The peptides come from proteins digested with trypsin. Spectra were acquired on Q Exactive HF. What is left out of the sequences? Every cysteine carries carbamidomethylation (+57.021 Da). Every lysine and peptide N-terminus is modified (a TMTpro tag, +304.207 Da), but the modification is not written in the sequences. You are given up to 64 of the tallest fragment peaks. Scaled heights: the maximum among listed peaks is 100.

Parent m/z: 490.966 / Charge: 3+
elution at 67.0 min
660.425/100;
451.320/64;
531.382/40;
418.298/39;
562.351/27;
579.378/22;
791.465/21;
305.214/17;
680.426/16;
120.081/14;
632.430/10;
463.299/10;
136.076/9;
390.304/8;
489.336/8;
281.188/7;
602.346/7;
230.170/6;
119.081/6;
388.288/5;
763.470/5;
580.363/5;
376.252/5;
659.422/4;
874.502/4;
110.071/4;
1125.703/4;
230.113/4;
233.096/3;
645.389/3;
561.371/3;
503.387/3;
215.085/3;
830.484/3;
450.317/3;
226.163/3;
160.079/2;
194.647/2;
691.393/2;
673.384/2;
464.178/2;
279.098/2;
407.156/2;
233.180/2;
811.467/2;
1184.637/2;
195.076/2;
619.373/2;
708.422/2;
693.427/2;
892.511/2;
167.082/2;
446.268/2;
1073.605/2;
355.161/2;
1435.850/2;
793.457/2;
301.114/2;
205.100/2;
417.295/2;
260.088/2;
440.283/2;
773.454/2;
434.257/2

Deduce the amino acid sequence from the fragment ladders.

The precursor ion at m/z 490.966 carries charge 3+, so its neutral mass is 1469.876 Da.

We read the y series from the C-terminus, starting from water plus a proton (19.018):
y1 451.320: +432.302 = K(+304.21)
y2 579.378: +128.058 = Q
y3 680.426: +101.048 = T
y4 811.467: +131.041 = M
Spacing between the final y ion and MH+: 659.42 = a stretch of undetermined residues

b-ion series, N-terminus onward, starting at 1.007 (a proton):
b1 418.298: +417.291 = L/I with the terminal +304.21
b2 531.382: +113.084 = L/I
b3 660.425: +129.043 = E
b4 791.465: +131.040 = M
b5 892.511: +101.046 = T
Step from the last b ion to MH+ less water: 560.36 = a gap, perhaps K(+304.21) + Q

Peptide: LLEMTQK | calculated mass: 1469.877 Da. The ladders do not distinguish L from I.

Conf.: 99%
Assignments: 451.320 (y1) | 226.163 (y1²⁺) | 579.378 (y2) | 680.426 (y3) | 811.467 (y4) | 418.298 (b1) | 531.382 (b2) | 660.425 (b3) | 791.465 (b4) | 892.511 (b5) | 561.371 (y2-H2O) | 562.351 (y2-NH3) | 793.457 (y4-H2O) | 773.454 (b4-H2O) | 874.502 (b5-H2O) | 390.304 (a1) | 503.387 (a2) | 632.430 (a3) | 763.470 (a4) | 205.100 (internal MT-CO) | 215.085 (internal MT-H2O) | 230.113 (internal TQ) | 233.096 (internal MT) | 305.214 (tag ion)